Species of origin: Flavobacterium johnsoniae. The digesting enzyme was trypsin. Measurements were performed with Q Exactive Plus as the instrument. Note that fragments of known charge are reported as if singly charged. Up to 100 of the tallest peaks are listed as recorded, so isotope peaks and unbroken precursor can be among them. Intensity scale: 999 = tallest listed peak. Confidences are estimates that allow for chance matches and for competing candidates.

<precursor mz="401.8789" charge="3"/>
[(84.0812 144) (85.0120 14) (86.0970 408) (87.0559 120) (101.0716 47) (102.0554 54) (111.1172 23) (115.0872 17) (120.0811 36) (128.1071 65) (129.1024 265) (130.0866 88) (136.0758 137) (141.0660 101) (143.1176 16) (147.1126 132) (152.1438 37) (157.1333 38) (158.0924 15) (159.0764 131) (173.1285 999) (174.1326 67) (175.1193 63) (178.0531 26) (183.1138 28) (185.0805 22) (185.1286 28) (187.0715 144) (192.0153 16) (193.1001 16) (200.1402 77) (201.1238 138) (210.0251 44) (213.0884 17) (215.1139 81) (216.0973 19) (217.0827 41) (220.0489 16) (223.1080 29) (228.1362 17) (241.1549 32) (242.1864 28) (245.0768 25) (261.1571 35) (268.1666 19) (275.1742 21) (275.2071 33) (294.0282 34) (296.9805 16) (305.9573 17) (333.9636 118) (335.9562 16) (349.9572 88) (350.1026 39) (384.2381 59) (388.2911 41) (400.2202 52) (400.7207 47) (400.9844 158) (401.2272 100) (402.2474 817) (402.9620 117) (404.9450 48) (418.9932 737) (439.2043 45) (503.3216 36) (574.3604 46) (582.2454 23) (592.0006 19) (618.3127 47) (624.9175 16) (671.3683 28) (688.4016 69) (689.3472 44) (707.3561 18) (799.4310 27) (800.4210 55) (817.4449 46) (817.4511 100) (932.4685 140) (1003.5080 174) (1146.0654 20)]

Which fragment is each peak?
84.0812	imm(K-NH3)
86.0970	imm(L/I)
87.0559	imm(N)
102.0554	imm(E)
129.1024	y(1)-H2O
130.0866	y(1)-NH3
147.1126	y(1)
157.1333	IA-CO internal
159.0764	AD-CO internal
173.1285	a(2)
174.1326	a(2) isotope
183.1138	b(2)-H2O
185.1286	IA internal
187.0715	AD internal
201.1238	b(2)
217.0827	DE-CO internal
242.1864	LK internal
245.0768	DE internal
275.2071	y(2)
388.2911	y(3)
400.2202	y(7)-H2O 2+
400.7207	y(7)-H2O 2+ isotope
503.3216	y(4)
574.3604	y(5)
671.3683	y(6)-NH3
688.4016	y(6)
799.4310	y(7)-H2O
800.4210	y(7)-NH3
817.4449	y(7)
932.4685	y(8)
1003.5080	y(9)

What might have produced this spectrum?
{"SIADENADLKK": 0.99}

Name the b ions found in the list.
b2.